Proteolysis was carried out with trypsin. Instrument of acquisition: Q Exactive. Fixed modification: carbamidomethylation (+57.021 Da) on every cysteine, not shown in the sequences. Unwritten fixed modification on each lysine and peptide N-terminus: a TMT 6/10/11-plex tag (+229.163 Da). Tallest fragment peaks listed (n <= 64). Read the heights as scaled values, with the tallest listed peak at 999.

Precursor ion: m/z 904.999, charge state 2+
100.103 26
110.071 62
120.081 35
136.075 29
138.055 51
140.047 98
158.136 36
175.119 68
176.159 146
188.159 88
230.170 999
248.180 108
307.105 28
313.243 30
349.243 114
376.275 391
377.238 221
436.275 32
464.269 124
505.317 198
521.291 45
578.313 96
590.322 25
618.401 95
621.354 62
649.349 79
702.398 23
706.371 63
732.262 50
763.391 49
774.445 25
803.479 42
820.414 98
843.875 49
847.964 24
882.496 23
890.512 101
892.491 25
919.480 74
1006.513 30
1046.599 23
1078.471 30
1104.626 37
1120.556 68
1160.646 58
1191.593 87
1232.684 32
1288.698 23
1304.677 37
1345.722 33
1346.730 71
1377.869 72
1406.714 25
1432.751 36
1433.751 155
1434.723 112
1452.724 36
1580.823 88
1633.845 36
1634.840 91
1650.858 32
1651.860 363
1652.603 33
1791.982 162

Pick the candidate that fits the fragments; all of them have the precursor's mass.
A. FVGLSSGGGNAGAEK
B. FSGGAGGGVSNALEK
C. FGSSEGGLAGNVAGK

B; FSGGAGGGVSNALEK. b and y ions matched to peaks: 5 for A, 23 for B and 5 for C.

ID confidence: very high, 99%
Peaks accounted for: Imm-F = 120.081; tag ion = 230.170; a1 = 349.243; y1 = 376.275; b1 = 377.238; a2 = 436.275; b2 = 464.269; y2 = 505.317; b3 = 521.291; b4 = 578.313; y3 = 618.401; a5 = 621.354; b5 = 649.349; b6 = 706.371; b7 = 763.391; y5 = 803.479; b8 = 820.414; y6 = 890.512; b9 = 919.480; b10 = 1006.513; y8 = 1046.599; b11 = 1120.556; y10 = 1160.646; b12 = 1191.593; y12 = 1288.698; b13 = 1304.677; y13 = 1345.722; y14 = 1432.751